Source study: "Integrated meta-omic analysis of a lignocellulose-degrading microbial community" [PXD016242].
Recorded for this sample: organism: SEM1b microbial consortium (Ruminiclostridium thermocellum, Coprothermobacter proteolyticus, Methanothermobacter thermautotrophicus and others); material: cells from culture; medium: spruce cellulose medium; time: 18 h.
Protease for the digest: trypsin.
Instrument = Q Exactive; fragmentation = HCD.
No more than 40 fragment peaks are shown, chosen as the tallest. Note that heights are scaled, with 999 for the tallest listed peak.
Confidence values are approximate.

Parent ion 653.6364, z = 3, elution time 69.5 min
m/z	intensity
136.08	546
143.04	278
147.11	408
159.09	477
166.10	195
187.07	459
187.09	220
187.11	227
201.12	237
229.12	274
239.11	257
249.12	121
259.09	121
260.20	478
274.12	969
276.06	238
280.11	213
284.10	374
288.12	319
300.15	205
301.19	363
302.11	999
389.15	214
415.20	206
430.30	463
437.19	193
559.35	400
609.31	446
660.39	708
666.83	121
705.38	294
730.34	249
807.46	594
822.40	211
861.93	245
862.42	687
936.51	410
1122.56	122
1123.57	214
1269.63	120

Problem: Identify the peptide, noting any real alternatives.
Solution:
1) DWLDC(cam)FGEEFTEGLLK: 90%

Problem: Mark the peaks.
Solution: {"y1+": 147.11, "immonium W": 159.09, "GE internal": 187.07, "LD-CO internal": 201.12, "LD internal": 229.12, "FT internal": 249.12, "EE internal": 259.09, "y2+": 260.20, "a2+": 274.12, "DC(cam) internal": 276.06, "b2-H2O+": 284.10, "TEG internal": 288.12, "EGL internal": 300.15, "b2+": 302.11, "LDC(cam) internal": 389.15, "b3+": 415.20, "y4+": 430.30, "y5+": 559.35, "y6+": 660.39, "y7+": 807.46, "y8+": 936.51, "y10+": 1122.56, "y11+": 1269.63}

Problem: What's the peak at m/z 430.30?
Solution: The signal at m/z 430.30 is annotated y4+: the last 4 residues (GLLK), charge 1+.

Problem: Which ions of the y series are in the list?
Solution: y1, y2, y4, y5, y6, y7, y8, y10 and y11.

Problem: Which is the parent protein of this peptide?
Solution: 16S rRNA (cytosine(967)-C(5))-methyltransferase (Cthe_0571, A3DCX8, Acetivibrio thermocellus), residues 164 to 179.

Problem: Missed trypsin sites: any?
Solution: Zero.